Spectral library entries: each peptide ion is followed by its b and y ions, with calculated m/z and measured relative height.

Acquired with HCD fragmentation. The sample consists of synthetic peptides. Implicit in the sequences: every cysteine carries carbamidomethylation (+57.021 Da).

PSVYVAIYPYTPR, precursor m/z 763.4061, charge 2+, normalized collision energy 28
175.119	1	y1
185.092	21	b2
272.172	8	y2
284.160	45	b3
373.219	3	y3
398.703	1	y6++
447.224	45	b4
536.283	2	y4
546.292	27	b5
617.329	33	b6
621.830	1	y10++
633.336	63	y5
730.413	14	b7
796.399	75	y6
893.477	7	b8
909.483	49	y7
980.520	100	y8
990.529	1	b9
1079.588	42	y9
1153.593	1	b10
1242.652	34	y10
1254.641	1	b11
1341.720	7	y11
1428.752	5	y12

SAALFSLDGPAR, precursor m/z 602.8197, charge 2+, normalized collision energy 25
159.076	18	b2
175.119	2	y1
230.114	74	b3
246.156	1	y2
314.674	1	y6++
343.198	33	b4
400.230	31	y4
431.725	6	y8++
488.267	6	y9++
490.266	13	b5
515.257	30	y5
523.785	6	y10++
577.298	4	b6
628.341	22	y6
690.382	2	b7
715.373	83	y7
805.409	2	b8
862.430	100	b9
862.442	100	y8
975.526	18	y9
1030.520	1	b11
1046.563	10	y10

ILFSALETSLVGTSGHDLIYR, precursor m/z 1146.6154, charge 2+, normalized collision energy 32
175.119	11	y1
227.175	20	b2
532.313	19	b5
564.350	28	y4
645.397	10	b6
679.377	17	y5
816.436	11	y6
960.490	12	y8
1118.559	100	y10
1217.627	62	y11
1330.711	20	y12
1417.743	35	y13
1518.791	40	y14
1647.834	29	y15
1760.918	12	y16

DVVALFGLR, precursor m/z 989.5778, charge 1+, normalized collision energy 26
175.119	28	y1
385.208	19	b4
498.292	22	b5
645.361	14	b6
676.414	7	y6
702.382	16	b7
815.466	9	b8
874.551	100	y8

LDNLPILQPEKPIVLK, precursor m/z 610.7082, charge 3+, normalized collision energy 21
147.113	1	y1
229.118	9	b2
260.197	1	y2
343.161	15	b3
456.245	14	b4
462.300	1	y8++
526.329	1	y9++
553.298	1	b5
569.402	1	y5
582.871	2	y10++
639.413	2	y11++
666.382	1	b6
687.940	100	y12++
744.482	6	y13++
779.466	1	b7
801.503	21	y14++
859.017	9	y15++
923.592	3	y8

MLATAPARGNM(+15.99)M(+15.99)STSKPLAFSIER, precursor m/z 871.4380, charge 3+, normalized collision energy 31
175.119	12	y1
245.132	49	b2
304.162	4	y2
316.169	22	b3
417.217	12	b4
466.764	6	y8++
488.254	6	b5
504.278	6	y4
530.811	5	y9++
574.327	3	y10++
651.346	9	y5
722.383	10	y6
835.467	6	y7
872.424	71	y15++
932.520	100	y8
1055.018	4	b20++
1060.615	4	y9
1063.030	35	y19++
1098.534	13	b21++
1098.549	13	y20++
1130.545	6	b11
1147.647	8	y10
1149.073	15	y21++
1184.591	25	y22++
1335.727	4	y12

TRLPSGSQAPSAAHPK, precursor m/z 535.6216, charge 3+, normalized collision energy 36
147.113	4	y1
234.650	1	b4++
244.166	22	y2
258.156	8	b2
278.166	2	b5++
306.677	5	b6++
350.193	19	b7++
354.195	39	y7++
371.240	14	b3
381.224	12	y3
414.222	5	b8++
449.741	7	b9++
452.262	6	y4
523.299	13	y5
555.325	13	b5
610.331	35	y6
612.346	38	b6
699.378	28	b7
707.383	100	y7
778.421	16	y8
827.437	43	b8
898.474	20	b9
906.479	1	y9
1224.633	1	b13

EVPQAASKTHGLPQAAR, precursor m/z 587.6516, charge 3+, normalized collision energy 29
175.119	2	y1
229.118	9	b2
271.656	3	y5++
328.198	1	y6++
425.238	3	y8++
475.762	1	y9++
525.267	1	b5
525.272	1	b10++
539.809	1	y10++
542.305	17	y5
553.783	1	b11++
583.325	7	y11++
596.304	1	b6
610.325	1	b12++
618.844	14	y12++
654.363	44	y13++
655.389	2	y6
683.336	1	b7
712.410	8	y7
718.392	14	y14++
758.399	2	b15++
766.918	100	y15++
849.469	3	y8
950.517	3	y9
1219.643	1	b12

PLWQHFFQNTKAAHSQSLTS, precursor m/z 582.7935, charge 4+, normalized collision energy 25
106.050	28	y1
207.098	63	y2
211.144	21	b2
331.674	8	b5++
397.223	5	b3
405.208	7	b6++
478.742	2	b7++
500.258	2	b12+++
525.282	10	b4
542.772	7	b8++
569.623	5	b14+++
598.634	7	b15+++
599.793	5	b9++
641.320	27	b16+++
650.317	7	b10++
662.341	9	b5
670.331	100	b17+++
706.677	4	y18+++
708.025	26	b18+++
741.708	22	b19+++
744.371	5	y19+++
749.883	4	b12++
759.363	3	y7
760.379	4	y14++
785.402	4	b13++
809.409	4	b6
853.931	6	b14++
897.447	5	b15++
901.437	2	y9
902.442	2	y16++
956.478	7	b7
961.476	2	b16++
1004.992	4	b17++
1029.532	2	y10
1061.535	3	b18++

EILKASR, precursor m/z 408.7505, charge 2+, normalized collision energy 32
175.119	22	y1
231.145	30	y4++
262.151	22	y2
333.188	94	y3
461.283	100	y4

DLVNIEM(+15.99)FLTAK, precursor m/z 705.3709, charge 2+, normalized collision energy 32
147.113	8	y1
218.150	9	y2
229.118	100	b2
319.198	26	y3
328.187	19	b3
432.282	11	y4
442.230	14	b4
484.760	2	y8++
541.781	2	y9++
555.314	6	b5
579.350	9	y5
591.315	2	y10++
684.356	1	b6
726.385	13	y6
831.392	1	b7
855.428	45	y7
968.512	21	y8
1082.555	45	y9
1181.623	10	y10
1192.592	4	b10

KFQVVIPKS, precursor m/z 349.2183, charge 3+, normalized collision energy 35
106.050	1	y1
166.102	6	y3++
202.618	3	b3++
222.644	1	y4++
234.145	40	y2
276.171	11	b2
331.198	100	y3
358.229	1	b6++
404.229	28	b3
444.282	19	y4
459.276	2	y8++
503.298	35	b4
543.350	1	y5
602.366	10	b5